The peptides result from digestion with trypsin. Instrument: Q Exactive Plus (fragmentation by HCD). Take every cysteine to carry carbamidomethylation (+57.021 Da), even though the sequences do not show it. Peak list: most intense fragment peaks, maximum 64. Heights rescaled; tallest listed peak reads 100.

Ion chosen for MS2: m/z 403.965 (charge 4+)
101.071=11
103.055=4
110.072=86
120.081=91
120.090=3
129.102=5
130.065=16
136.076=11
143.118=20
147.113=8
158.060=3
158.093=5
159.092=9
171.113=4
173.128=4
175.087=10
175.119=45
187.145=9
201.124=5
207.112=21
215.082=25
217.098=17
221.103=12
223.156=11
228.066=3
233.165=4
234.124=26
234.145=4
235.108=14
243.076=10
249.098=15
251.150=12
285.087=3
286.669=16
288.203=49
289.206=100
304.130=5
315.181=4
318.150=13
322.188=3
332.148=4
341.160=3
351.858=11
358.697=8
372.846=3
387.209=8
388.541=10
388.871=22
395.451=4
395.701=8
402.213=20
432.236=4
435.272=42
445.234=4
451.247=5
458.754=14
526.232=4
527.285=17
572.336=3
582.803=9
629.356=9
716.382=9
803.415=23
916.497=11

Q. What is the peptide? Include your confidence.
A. NFGLQHLSSGHFLR (99%)

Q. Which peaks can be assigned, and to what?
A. 101.071 [imm. Q], 110.072 [imm. H], 120.081 [imm. F], 143.118 [GL-CO internal], 158.093 [y1-NH3], 171.113 [GL internal], 173.128 [LS-CO internal], 175.119 [y1], 201.124 [LS internal], 223.156 [HL-CO internal], 234.124 [a2], 251.150 [HL internal], 286.669 [y4++], 288.203 [y2], 315.181 [y5++], 351.858 [y9+++], 358.697 [y6++], 402.213 [y7++], 432.236 [y11+++], 435.272 [y3], 451.247 [y12+++], 458.754 [y8++], 527.285 [y9++], 572.336 [y4], 582.803 [y10-NH3++], 629.356 [y5], 716.382 [y6], 803.415 [y7], 916.497 [y8]

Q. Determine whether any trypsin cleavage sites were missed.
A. The peptide contains none.

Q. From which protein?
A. Adenylate kinase 4, mitochondrial (AK4, P27144), residues 28 to 41.

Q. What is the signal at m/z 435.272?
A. Peak m/z 435.272 -> y3: the last 3 residues (FLR), charge 1+.

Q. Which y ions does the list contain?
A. y1, y2, y3, y4, y5, y6, y7, y8, y9, y11 and y12.